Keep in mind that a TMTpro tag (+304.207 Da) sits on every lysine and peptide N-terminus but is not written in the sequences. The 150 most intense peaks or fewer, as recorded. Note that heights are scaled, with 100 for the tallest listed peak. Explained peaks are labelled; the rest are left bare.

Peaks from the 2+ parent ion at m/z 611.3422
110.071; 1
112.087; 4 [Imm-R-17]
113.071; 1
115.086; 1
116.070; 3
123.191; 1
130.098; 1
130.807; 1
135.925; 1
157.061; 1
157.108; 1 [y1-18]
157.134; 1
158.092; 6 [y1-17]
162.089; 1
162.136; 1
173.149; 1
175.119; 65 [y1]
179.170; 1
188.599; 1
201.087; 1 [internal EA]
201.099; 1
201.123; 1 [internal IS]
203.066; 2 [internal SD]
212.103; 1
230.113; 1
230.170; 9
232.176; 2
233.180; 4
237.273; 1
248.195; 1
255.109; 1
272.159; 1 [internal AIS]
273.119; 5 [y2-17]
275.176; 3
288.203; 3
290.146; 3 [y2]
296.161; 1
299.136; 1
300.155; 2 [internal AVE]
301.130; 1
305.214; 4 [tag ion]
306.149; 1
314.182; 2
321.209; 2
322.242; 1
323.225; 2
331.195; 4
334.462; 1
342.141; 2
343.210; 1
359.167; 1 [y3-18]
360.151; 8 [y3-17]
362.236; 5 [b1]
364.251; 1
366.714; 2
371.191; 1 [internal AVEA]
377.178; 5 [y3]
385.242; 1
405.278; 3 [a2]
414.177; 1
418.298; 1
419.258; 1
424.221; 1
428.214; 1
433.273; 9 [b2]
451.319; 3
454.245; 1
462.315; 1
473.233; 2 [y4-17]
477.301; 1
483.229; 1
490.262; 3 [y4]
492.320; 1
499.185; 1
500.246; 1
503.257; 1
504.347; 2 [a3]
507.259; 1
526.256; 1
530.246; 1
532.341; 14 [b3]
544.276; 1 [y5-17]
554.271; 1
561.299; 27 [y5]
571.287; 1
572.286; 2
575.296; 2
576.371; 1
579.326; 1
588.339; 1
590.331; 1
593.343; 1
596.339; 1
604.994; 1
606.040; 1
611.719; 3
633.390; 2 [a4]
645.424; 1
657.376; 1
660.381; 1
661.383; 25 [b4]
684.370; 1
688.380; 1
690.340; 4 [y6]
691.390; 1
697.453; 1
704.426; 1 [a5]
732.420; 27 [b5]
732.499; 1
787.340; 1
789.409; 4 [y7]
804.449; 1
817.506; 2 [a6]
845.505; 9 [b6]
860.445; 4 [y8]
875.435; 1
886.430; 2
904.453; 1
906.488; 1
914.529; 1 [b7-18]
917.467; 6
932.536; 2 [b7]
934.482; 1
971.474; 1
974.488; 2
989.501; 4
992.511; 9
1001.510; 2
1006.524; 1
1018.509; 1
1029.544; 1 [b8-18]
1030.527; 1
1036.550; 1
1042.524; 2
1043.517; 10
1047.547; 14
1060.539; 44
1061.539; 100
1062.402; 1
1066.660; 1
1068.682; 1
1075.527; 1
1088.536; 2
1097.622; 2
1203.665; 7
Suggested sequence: GAVEAISDR (0.99)
Mods: only the fixed ones
Calculated monoisotopic mass: 1220.6686 Da
Intensity explained: 45%
Backbone bonds with an ion: 8 of 8
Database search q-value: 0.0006
Protein match: Cathepsin B (Ctsb, P10605)
Species: Mus musculus
Precursor neutral mass: 1220.670 Da
Cleavage: one end was not made by the enzyme
Order taken from the database: none

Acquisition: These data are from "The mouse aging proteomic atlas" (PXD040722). The biological material was derived from Mus musculus. Recorded for this sample: strain: C57BL/6J; genotype: wild type; mixed in run: ages 6, 15, 24 and 30 months. Digestion protease: trypsin. Mass spectrometer used: Orbitrap Fusion Lumos.